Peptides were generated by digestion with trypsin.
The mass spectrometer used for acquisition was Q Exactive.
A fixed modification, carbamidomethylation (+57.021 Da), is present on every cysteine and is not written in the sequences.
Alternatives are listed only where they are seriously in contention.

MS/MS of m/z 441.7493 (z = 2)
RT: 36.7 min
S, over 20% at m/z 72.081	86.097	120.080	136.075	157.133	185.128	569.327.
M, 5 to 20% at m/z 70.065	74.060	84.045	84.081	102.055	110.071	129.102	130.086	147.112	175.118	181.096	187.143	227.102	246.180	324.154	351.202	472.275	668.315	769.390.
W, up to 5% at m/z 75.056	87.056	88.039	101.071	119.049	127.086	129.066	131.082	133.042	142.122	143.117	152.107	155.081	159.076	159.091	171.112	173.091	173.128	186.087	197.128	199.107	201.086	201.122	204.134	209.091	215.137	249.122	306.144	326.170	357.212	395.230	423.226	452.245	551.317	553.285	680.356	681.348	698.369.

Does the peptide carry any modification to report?
No, none.

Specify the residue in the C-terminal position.
Lysine (K).

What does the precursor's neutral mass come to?
881.484 Da [(m/z − 1.00728) × 2].

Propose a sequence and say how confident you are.
- LAEPPEVK, probability 0.99

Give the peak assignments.
y1 = 147.112, y2 = 246.180, y4 = 472.275, y5 = 569.327, y6 = 698.369, b2 = 185.128, y1-18 = 129.102, y1-17 = 130.086, y3-18 = 357.212, y5-18 = 551.317, y6-18 = 680.356, y6-17 = 681.348, a2 = 157.133, AE-28 internal = 173.091, EP-28 internal = 199.107, AE internal = 201.086, EP-18 internal = 209.091, EP internal = 227.102, EPP-18 internal = 306.144, EPP internal = 324.154, PEV internal = 326.170, imm. P = 70.065, imm. V = 72.081, imm. E-18 = 84.045, imm. K-17 = 84.081, imm. L/I = 86.097, imm. E = 102.055

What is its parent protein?
SLC30A5_7 (MEDL_24828, A0A8S3RVP8), residues 129 to 136.

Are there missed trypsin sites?
No site was missed.